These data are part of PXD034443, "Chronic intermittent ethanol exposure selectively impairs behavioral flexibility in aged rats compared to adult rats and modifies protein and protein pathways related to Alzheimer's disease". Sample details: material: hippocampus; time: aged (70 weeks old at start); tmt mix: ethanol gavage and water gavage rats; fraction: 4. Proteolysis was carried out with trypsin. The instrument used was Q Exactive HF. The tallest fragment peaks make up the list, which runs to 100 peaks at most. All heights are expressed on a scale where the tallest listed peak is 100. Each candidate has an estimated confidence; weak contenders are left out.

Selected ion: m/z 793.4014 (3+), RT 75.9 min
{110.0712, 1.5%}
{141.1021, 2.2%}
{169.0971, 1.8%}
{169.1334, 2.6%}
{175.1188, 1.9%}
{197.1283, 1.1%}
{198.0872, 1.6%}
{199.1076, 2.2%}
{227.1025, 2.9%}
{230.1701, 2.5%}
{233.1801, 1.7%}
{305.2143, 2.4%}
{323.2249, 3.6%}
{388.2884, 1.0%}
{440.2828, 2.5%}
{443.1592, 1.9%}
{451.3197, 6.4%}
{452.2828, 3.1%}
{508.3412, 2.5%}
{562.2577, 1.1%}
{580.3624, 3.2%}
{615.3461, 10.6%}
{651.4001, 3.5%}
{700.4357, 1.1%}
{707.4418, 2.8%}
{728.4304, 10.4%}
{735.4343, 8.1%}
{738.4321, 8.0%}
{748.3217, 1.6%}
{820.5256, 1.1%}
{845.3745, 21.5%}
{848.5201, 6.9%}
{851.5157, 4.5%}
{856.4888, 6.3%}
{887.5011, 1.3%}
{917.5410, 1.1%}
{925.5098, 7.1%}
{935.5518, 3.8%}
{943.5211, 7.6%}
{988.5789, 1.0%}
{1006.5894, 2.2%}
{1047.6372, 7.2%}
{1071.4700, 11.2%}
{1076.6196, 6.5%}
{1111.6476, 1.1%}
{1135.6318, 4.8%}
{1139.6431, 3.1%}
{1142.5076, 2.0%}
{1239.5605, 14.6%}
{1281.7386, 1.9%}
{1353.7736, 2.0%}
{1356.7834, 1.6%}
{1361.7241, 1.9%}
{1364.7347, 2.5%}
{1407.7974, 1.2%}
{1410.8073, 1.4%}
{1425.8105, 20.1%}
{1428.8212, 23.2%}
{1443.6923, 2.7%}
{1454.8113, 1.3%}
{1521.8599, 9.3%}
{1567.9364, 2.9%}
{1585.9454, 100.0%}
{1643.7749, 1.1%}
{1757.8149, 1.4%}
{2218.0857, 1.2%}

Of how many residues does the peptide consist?
Residue count: 19.

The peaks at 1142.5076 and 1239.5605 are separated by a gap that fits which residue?
The separation is 97.0529, consistent with proline (P) at residue mass 97.0528.

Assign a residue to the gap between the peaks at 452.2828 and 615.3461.
A difference of 163.0633 is observed; it matches tyrosine (Y), residue mass 163.0633.

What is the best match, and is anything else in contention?
(+304.21)-FYIQSPVPAPEPGENTGDR (0.99)

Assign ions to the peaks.
845.3745 [y8] | 1239.5605 [y12] | 1071.4700 [y10] | 615.3461 [b2] | 728.4304 [b3] | 943.5211 [b5] | 925.5098 [b5-H2O] | 856.4888 [b4] | 1139.6431 [b7] | 452.2828 [b1] | 305.2143 [whole tag] | 1142.5076 [y11] | 175.1188 [y1] | 748.3217 [y7] | 700.4357 [a3] | 562.2577 [y5] | 1111.6476 [a7]